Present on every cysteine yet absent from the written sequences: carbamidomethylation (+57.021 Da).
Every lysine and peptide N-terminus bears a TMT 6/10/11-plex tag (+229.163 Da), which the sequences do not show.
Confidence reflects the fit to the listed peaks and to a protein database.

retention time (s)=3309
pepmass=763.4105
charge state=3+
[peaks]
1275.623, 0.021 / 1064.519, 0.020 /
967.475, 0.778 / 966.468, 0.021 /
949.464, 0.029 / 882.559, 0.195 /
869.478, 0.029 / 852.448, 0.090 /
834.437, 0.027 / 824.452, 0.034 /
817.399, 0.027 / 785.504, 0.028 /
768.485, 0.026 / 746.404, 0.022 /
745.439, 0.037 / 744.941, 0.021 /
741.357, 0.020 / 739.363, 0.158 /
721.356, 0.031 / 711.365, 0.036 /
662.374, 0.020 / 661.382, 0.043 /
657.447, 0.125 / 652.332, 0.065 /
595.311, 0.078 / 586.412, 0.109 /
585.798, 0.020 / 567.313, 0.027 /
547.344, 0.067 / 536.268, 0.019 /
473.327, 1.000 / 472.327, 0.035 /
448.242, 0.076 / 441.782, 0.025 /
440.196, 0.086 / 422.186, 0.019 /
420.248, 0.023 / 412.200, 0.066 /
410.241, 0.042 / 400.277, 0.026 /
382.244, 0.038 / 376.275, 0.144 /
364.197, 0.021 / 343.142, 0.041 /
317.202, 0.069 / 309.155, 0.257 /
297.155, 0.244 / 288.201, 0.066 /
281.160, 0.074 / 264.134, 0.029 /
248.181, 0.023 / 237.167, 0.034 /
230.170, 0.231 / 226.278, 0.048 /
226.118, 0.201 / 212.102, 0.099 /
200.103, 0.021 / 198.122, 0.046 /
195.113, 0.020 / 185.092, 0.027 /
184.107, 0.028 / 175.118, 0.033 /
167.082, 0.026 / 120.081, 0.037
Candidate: SMFGSLDPPNMPQALPK
ID confidence: 99%
Mods: only the fixed ones | Molecular formula: C97[13C]8H168N22[15N]2O28S2 | Calculated mass: 2287.2110 Da | Bond coverage: 15 of 16 | Source protein: Phosphoinositide 3-kinase regulatory subunit 4 (PIK3R4, Q99570) | Taxon: Homo sapiens | Observed mass: 2287.210 Da
Ion assignments: 120.081 immonium F | 184.107 internal PN-28 | 195.113 internal PP | 198.122 internal PQ-28 | 200.103 internal QA | 212.102 internal PN | 226.118 internal PQ | 230.170 whole tag | 237.167 y2^2 | 297.155 internal PQA | 309.155 internal PPN | 317.202 b1 | 343.142 internal PNM | 376.275 y1 | 410.241 internal PQAL | 420.248 a2 | 440.196 internal PPNM | 441.782 y6^2 | 448.242 b2 | 473.327 y2 | 567.313 a3 | 586.412 y3 | 595.311 b3 | 652.332 b4 | 657.447 y4 | 661.382 y10^2 | 711.365 a5 | 721.356 b5-18 | 739.363 b5 | 768.485 y5-17 | 785.504 y5 | 824.452 a6 | 834.437 b6-18 | 852.448 b6 | 882.559 y6 | 949.464 b7-18 | 967.475 b7 | 1064.519 b8 | 1275.623 b10

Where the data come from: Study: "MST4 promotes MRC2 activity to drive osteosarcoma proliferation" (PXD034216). Organism of origin: Homo sapiens. Conditions of this sample: strain: SaOS-2; material: osteosarcoma cells; tmt mix: MST4 overexpression and empty vector control, three replicates each. Cleavage enzyme: trypsin. The spectra come from Orbitrap Fusion, and fragmentation was by HCD.